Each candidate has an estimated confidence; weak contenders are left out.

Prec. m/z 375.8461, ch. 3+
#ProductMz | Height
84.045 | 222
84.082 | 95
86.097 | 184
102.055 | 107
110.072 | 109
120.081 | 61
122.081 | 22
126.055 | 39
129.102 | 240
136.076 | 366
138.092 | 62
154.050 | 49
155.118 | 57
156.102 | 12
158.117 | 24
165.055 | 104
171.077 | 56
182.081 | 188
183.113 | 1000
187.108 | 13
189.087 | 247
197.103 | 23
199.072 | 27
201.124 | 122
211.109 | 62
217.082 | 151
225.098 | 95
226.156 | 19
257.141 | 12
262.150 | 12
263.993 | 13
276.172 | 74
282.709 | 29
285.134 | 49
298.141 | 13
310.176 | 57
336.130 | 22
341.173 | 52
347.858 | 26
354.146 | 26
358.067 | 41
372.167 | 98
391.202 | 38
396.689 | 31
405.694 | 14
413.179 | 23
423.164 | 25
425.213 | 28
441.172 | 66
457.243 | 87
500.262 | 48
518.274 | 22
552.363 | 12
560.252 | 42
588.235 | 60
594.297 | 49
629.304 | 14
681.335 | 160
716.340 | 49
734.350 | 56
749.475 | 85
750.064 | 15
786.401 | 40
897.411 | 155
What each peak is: 84.045 = immonium E-H2O, 84.082 = immonium K-NH3, 102.055 = a1, 110.072 = immonium H, 120.081 = immonium F, 136.076 = immonium Y, 182.081 = y1, 201.124 = a2, 211.109 = b2-H2O, 298.141 = b3-H2O, 310.176 = y2, 341.173 = y5++, 372.167 = internal-SHF, 396.689 = y6-H2O++, 405.694 = y6++, 441.172 = internal-SESH, 457.243 = y3, 500.262 = internal-SHFK, 594.297 = y4, 681.335 = y5, 897.411 = y7
Interpretation: EVSESHFKY
Confidence: 99%
Formula: C51H72N12O17
Precursor error: +2.3 ppm
Share of listed intensity explained: 40%
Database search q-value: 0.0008
From protein: Pannexin-1 (PANX1, Q96RD7)
Position in protein: 185-193
Neutral mass: 1124.516 Da

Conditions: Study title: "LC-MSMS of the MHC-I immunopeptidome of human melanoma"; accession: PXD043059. The biological source of the sample is Homo sapiens. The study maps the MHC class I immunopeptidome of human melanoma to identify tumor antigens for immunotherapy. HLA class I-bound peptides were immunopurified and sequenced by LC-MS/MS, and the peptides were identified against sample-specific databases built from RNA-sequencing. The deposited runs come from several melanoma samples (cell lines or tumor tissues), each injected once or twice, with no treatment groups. Which protease was used? None; the peptides were measured undigested. Source instrument: orbitrap.